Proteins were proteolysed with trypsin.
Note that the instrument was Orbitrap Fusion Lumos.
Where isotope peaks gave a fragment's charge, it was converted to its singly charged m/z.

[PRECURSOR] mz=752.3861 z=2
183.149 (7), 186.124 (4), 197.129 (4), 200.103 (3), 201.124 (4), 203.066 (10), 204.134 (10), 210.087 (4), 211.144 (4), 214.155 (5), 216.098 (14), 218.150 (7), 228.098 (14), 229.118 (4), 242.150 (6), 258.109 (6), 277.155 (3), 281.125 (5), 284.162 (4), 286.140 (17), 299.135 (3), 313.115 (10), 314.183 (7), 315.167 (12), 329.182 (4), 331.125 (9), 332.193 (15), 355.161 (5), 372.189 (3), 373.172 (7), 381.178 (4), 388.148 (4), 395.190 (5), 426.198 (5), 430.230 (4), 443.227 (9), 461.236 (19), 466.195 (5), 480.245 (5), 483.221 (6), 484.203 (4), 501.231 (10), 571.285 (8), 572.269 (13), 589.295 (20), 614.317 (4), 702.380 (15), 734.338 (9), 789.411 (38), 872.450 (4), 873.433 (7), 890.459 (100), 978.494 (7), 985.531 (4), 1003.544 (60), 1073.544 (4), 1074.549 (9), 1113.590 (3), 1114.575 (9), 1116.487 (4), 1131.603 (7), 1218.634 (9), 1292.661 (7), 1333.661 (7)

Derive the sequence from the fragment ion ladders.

The precursor is at m/z 752.3861, its charge is 2+, and its neutral mass is 1502.758 Da.

y series, read from the C-terminus, beginning at water plus a proton (19.018):
y2 204.134: +185.116 = possibly G + K (order not shown)
y3 332.193: +128.059 = Q
y4 461.236: +129.043 = E
y5 589.295: +128.059 = Q
y6 702.380: +113.085 = L/I
y7 789.411: +87.031 = S
y8 890.459: +101.048 = T
y9 1003.544: +113.085 = L/I
y10 1131.603: +128.059 = Q
y11 1218.634: +87.031 = S
y12 1333.661: +115.027 = D
From the final y ion to the full peptide (MH+): 170.10 = possibly A + V, or G + L/I (order not shown)

b-ion series, N-terminus onward, starting at 1.007 (a proton):
b 286.140: +285.133 = possibly E + R, or V + W (order not shown)
b 373.172: +87.032 = S
b 501.231: +128.059 = Q
b 614.317: +113.086 = L/I

Partial sequence: {170.10}DSQLTSLQEQ{185.116}. Each L may be isoleucine.

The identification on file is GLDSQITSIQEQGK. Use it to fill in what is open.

The gap of 170.10 is GL, calculated 170.106.
The gap of 185.116 is GK, calculated 185.116.
Total: 1502.758 Da calculated, 1502.758 Da from the precursor.

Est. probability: 99%
Annotated peaks: 186.124: y2-H2O, 201.124: SI internal, 203.066: DS internal, 204.134: y2, 214.155: QI-CO internal, 216.098: SQ internal, 229.118: LD internal, 242.150: QI internal, 258.109: QE internal, 286.140: b3, 313.115: DSQ-H2O internal, 314.183: y3-H2O, 315.167: y3-NH3, 329.182: SQI internal, 331.125: DSQ internal, 332.193: y3, 355.161: b4-H2O, 373.172: b4, 430.230: SQIT internal, 443.227: y4-H2O, 461.236: y4, 483.221: b5-H2O, 484.203: b5-NH3, 501.231: b5, 571.285: y5-H2O, 572.269: y5-NH3, 589.295: y5, 614.317: b6, 702.380: y6, 789.411: y7, 872.450: y8-H2O, 873.433: y8-NH3, 890.459: y8, 985.531: y9-H2O, 1003.544: y9, 1113.590: y10-H2O, 1114.575: y10-NH3, 1131.603: y10, 1218.634: y11, 1333.661: y12